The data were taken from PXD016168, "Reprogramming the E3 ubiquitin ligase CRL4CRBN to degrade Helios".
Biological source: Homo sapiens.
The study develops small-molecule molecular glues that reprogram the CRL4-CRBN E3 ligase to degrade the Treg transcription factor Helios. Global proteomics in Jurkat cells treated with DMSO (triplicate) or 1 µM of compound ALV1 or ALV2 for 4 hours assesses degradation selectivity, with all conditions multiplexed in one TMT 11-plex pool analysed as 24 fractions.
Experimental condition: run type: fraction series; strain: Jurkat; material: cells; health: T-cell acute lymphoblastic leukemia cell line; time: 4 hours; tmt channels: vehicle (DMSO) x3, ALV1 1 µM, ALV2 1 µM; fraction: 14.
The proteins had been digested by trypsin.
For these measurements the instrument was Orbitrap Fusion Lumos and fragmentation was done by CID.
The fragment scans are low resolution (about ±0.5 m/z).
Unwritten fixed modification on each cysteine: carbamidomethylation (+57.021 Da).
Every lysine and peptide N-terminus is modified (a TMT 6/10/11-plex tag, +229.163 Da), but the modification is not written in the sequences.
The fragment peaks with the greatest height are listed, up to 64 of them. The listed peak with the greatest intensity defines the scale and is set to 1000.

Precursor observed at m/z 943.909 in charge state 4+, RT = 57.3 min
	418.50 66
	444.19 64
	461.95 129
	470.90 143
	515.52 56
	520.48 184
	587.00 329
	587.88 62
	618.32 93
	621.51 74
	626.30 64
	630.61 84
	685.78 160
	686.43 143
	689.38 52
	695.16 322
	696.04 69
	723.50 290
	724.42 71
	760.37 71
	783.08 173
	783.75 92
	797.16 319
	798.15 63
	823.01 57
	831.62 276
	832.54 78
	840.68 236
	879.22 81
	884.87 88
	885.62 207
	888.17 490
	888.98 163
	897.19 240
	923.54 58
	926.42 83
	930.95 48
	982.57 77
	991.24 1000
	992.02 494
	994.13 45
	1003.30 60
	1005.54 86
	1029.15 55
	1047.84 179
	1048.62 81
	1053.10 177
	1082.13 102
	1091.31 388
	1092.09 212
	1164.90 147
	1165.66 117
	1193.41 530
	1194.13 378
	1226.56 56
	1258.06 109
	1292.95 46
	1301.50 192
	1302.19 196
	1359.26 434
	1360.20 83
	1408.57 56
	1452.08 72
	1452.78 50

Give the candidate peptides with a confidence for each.
1. DSGHGSTSVDSEGFSIPDTGSHCSSEYAASSPGDR - almost certain, 99%

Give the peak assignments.
991.24 (y19++); 1193.41 (y23++); 1091.31 (y21++); 1194.13 (b22++); 587.00 (b10++); 695.16 (b12++); 797.16 (b14++); 723.50 (b13++); 897.19 (b16++); 840.68 (b15++); 1301.50 (y25++); 1047.84 (y20++); 1164.90 (y22++); 1082.13 (b20++ or y21-H2O++); 618.32 (y6+); 884.87 (y17++); 630.61 (b11++); 760.37 (y8+); 444.19 (y4+); 626.30 (b4+); 1003.30 (b18++); 923.54 (y9+); 1226.56 (y12+); 689.38 (y7+); 994.13 (b18-H2O++)

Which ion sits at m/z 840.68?
m/z 840.68, ion b15++, the first 15 residues (DSGHGSTSVDSEGFS), charge 2+.

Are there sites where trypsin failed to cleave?
It has none.

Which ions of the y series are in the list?
y4, y6, y7, y8, y9, y12, y17, y19, y20, y21, y22, y23 and y25.